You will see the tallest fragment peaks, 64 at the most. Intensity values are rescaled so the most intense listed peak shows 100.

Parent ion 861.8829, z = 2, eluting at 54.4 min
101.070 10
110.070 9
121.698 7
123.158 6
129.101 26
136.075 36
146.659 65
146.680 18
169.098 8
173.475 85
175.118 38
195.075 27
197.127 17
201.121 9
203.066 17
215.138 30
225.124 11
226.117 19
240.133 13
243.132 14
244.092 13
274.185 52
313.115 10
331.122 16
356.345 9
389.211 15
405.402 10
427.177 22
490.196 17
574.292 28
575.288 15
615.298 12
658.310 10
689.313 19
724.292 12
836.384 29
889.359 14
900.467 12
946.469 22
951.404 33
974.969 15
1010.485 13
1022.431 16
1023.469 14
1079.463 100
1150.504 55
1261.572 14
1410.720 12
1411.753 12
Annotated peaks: 175.118 = y1 | 274.185 = y2 | 389.211 = y3 | 574.292 = y5 | 689.313 = y6 | 836.384 = y7 | 951.404 = y8 | 1079.463 = y10 | 1150.504 = y11 | 243.132 = b2 | 225.124 = b2-H2O | 427.177 = b4-H2O | 215.138 = a2 | 201.121 = internal LS | 203.066 = internal SD | 244.092 = internal DQ | 331.122 = internal SDQ | 101.070 = Q immonium
Assignment: ELSDQAGADFDNADVR (99%)
Precursor mass error: +1.1 ppm
From protein: Heat shock 70 kDa protein 12A (ROHU_001263, A0A498P302)
Position in protein: 180-195
Species: Labeo rohita
Measured neutral mass: 1721.751 Da

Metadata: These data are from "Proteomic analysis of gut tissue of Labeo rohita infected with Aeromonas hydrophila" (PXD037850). The origin of the sample is Labeo rohita. Sample details: material: intestine tissue; treatment: vehicle (PBS injection); time: 48 hours post infection. The digest was prepared with trypsin. Data were collected with HCD fragmentation on Orbitrap Fusion.